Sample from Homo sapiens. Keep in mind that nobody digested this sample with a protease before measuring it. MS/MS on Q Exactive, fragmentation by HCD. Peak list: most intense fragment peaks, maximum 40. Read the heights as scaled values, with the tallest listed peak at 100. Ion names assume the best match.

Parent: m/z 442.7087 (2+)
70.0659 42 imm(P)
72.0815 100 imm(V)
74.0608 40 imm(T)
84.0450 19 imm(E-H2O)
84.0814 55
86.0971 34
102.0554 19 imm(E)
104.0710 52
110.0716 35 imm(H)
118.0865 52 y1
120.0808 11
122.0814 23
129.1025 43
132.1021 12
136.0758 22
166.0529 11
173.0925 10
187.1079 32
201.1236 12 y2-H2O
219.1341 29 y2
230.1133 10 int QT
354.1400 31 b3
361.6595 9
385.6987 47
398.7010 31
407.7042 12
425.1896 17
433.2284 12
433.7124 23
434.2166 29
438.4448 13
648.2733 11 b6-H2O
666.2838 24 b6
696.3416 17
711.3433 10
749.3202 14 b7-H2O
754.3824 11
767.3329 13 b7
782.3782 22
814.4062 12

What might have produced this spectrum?
SEHPSQTV (prob. 99%)